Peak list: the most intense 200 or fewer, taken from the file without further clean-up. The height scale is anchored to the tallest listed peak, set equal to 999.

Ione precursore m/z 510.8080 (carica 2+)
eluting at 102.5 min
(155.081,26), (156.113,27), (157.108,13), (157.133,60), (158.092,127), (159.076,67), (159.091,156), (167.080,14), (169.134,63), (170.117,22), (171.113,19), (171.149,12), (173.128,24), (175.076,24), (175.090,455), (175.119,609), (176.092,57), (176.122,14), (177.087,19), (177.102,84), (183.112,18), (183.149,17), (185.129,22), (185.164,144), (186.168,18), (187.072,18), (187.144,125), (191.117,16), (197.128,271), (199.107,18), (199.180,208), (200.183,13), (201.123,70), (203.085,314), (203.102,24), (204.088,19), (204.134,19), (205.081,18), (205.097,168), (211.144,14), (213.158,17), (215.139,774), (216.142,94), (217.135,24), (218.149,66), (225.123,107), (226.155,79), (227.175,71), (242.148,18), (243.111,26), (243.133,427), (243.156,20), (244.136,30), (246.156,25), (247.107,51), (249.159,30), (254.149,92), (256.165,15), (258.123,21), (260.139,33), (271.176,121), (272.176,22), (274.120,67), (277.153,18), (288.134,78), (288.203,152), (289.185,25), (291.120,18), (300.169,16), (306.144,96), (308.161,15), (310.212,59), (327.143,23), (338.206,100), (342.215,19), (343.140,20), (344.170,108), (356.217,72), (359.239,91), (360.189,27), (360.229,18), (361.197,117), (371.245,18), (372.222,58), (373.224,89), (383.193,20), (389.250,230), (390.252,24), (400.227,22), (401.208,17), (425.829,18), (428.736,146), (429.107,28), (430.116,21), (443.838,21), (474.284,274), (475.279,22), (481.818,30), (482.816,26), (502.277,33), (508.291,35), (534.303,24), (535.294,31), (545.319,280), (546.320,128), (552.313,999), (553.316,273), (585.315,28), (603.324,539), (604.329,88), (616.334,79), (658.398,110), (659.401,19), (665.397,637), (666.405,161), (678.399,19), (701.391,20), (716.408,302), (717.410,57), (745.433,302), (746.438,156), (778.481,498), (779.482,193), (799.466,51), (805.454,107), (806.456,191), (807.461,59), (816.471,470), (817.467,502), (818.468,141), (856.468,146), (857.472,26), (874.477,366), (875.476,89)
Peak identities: 175.12: y1, 288.20: y2, 389.25: y3, 552.31: y4, 665.40: y5, 778.48: y6, 243.13: b2, 356.22: b3, 157.11: y1-H2O, 158.09: y1-NH3, 271.18: y2-NH3, 372.22: y3-NH3, 534.30: y4-H2O, 225.12: b2-H2O, 338.21: b3-H2O, 215.14: a2, 176.12: y1+i, 216.14: a2+i, 244.14: b2+i, 390.25: y3+i, 553.32: y4+i, 666.41: y5+i, 779.48: y6+i
Peptide: ELLIYTLR (confidence 99%)
Modifications: none
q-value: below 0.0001
Neutral mass: 1019.601 Da
Residues whose order the peaks leave open: E1-L2
Probably mixed in: FGTLEIWR/2 at m/z 511.28, with 205.10: b2, 306.14: b3, 361.20: y2, 474.28: y3, 603.32: y4, 716.41: y5, 874.48: y7

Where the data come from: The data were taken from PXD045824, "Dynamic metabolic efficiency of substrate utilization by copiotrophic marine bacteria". The study covers Alteromonas macleodii and Ruegeria pomeroyi DSS-3. The sample: strain: DSS-3; material: cells; medium: acetate. Digest: trypsin. Acquisition was done on Orbitrap Fusion.